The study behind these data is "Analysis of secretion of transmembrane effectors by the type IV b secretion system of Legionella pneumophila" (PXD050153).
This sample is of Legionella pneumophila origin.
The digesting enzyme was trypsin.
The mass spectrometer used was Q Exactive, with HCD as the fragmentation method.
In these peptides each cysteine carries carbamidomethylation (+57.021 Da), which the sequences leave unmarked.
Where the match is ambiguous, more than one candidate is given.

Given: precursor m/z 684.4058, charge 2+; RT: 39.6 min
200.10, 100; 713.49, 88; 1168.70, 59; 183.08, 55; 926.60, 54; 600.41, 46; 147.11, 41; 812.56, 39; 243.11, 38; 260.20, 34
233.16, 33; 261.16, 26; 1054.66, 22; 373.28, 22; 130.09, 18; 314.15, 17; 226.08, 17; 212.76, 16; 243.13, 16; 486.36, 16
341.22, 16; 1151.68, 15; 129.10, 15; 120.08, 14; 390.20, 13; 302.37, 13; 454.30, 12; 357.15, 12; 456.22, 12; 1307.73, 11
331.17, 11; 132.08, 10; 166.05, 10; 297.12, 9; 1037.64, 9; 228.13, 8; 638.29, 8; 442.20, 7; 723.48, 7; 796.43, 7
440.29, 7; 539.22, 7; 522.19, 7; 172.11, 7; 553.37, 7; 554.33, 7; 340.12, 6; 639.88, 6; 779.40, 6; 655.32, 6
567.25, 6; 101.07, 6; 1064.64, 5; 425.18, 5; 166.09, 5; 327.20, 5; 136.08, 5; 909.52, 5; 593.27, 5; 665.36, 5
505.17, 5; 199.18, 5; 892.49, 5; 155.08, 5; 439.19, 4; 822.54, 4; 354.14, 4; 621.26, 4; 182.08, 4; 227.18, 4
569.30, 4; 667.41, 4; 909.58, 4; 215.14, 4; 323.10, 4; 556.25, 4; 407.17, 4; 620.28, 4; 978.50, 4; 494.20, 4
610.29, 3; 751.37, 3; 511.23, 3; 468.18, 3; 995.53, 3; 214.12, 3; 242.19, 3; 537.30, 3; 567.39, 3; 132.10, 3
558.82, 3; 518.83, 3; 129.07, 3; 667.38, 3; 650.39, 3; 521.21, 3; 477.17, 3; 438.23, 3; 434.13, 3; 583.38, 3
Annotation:
y1 +K: 147.11
y2 +I: 260.20
y3 +L: 373.28
y4 +L: 486.36
y5 +N: 600.41
y6 +I: 713.49
y7 +V: 812.56
y8 +N: 926.60
y9 +Q: 1054.66
y10 +N: 1168.70
b2 +AQ: 200.10
b3 +N: 314.15
b4 +Q: 442.20
b5 +N: 556.25
b6 +V: 655.32
b9 +INL: 995.53
y1-H2O: 129.10
y1-NH3: 130.09
y2-H2O: 242.19
y5-NH3: 583.38
y8-NH3: 909.58
y9-NH3: 1037.64
y10-NH3: 1151.68
b2-NH3: 183.08
b3-NH3: 297.12
b4-NH3: 425.18
b5-NH3: 539.22
b6-NH3: 638.29
b7-NH3: 751.37
b9-NH3: 978.50
a2: 172.11
int LL-CO: 199.18
int NV: 214.12
int LL: 227.18
int IN: 228.13
int QN: 243.11
int NVI: 327.20
int INL: 341.22
int NQN: 357.15
int VINL: 440.29
int INLL: 454.30
int NQNV: 456.22
imm Q: 101.07
Ranked matches:
* AQNQNVINLLIK (0.99)
Mods: none | Formula: C60H106N18O18 | Theoretical neutral mass: 1366.7932 Da | Specificity: one end was not made by the enzyme | Stretches of unproven order: A1-Q2